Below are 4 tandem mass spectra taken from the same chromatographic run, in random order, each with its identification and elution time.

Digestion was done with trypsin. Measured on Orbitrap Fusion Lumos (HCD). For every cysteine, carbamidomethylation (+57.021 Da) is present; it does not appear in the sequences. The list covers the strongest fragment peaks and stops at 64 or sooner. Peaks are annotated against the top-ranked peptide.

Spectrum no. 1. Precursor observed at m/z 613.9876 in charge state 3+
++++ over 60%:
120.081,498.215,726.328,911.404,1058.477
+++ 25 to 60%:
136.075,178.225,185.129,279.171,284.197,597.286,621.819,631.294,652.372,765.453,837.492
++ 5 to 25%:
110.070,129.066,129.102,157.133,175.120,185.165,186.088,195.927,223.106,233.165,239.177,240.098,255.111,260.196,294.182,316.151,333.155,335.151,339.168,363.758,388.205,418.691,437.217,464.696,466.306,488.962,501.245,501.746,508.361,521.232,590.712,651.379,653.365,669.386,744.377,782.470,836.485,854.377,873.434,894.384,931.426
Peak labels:
120.081 → imm. F
136.075 → imm. Y
157.133 → a2
175.120 → y1
185.129 → b2
186.088 → internal GQ
284.197 → b3
333.155 → internal FGQ
335.151 → y2
418.691 → y6-H2O++
498.215 → y3
521.232 → y8-NH3++
597.286 → y4
651.379 → b7-H2O
652.372 → b7-NH3
669.386 → b7
726.328 → y5
765.453 → b8-NH3
782.470 → b8
854.377 → y6
894.384 → y7-NH3
911.404 → y7
1058.477 → y8
First choice: IAVIGQSLFGQEVYCR
How sure: 99%
Retention time: 81.7 min

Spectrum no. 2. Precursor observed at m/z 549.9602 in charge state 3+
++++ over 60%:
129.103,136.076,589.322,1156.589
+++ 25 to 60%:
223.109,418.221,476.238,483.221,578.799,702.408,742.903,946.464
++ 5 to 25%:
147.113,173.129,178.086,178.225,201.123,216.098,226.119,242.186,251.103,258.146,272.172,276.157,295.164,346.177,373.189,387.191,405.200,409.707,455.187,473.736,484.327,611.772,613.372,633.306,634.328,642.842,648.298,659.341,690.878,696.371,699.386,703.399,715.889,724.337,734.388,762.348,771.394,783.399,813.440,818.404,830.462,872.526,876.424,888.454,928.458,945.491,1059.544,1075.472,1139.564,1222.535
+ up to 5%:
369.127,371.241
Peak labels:
129.103 → y1-H2O
136.076 → imm. Y
147.113 → y1
173.129 → internal SL-CO
201.123 → internal SL
223.109 → a2
242.186 → internal LK
251.103 → b2
258.146 → y2-H2O
276.157 → y2
295.164 → y5++
346.177 → b3-H2O
387.191 → y3-H2O
405.200 → y3
409.707 → b7++
455.187 → internal PNDQ
473.736 → b8++
476.238 → y4
578.799 → y10++
589.322 → y5
634.328 → y11-NH3++
642.842 → y11++
690.878 → y12-NH3++
699.386 → y12++
702.408 → y6
734.388 → y13-NH3++
742.903 → y13++
813.440 → y7-NH3
818.404 → b7
830.462 → y7
928.458 → b8-H2O
945.491 → y8
946.464 → b8
1059.544 → b9
1139.564 → y10-NH3
1156.589 → y10
First choice: YSLKPNDQILAEEK
How sure: 99%
Retention time: 52.1 min

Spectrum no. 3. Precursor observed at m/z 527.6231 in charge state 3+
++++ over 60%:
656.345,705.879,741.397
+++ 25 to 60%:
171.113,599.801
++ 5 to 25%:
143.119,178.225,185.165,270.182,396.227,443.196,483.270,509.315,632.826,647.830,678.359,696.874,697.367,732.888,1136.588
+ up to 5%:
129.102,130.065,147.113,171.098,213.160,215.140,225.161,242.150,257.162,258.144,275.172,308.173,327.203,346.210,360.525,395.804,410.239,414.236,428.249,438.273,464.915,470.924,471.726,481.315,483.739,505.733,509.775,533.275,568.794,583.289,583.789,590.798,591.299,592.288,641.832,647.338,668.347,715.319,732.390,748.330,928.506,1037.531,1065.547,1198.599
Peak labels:
129.102 → y1-H2O
143.119 → a2
147.113 → y1
171.113 → b2
185.165 → internal VL-CO
213.160 → internal VL
257.162 → y2-H2O
258.144 → y2-NH3
270.182 → b3
275.172 → y2
346.210 → y3
428.249 → internal VLSQ
470.924 → y12+++
483.270 → y4
483.739 → y8-NH3++
590.798 → y10-H2O++
599.801 → y10++
647.338 → y11-H2O++
647.830 → y11-NH3++
656.345 → y11++
696.874 → y12-H2O++
697.367 → y12-NH3++
705.879 → y12++
732.390 → y13-H2O++
732.888 → y13-NH3++
741.397 → y13++
1198.599 → y10
First choice: VAVLSQNRTEHAQK
How sure: 99%
Retention time: 23.3 min

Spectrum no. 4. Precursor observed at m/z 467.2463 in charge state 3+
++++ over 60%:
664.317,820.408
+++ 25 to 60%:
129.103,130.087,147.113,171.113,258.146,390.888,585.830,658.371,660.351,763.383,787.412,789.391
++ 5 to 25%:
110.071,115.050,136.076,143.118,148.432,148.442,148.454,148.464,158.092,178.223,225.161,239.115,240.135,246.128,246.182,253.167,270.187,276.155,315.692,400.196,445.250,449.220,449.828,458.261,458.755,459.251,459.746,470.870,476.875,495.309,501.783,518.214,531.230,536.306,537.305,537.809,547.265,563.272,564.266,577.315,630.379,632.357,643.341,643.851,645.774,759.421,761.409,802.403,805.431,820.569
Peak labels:
115.050 → b2
129.103 → y1-H2O
130.087 → y1-NH3
147.113 → y1
246.128 → y4++
258.146 → y2-H2O
276.155 → y2
390.888 → y10+++
501.783 → y8++
537.305 → y9++
537.809 → y9++ iso1
577.315 → y10-NH3++
585.830 → y10++
643.341 → y11++
First choice: GGDPALIRESQEK
How sure: 99%
Retention time: 32.1 min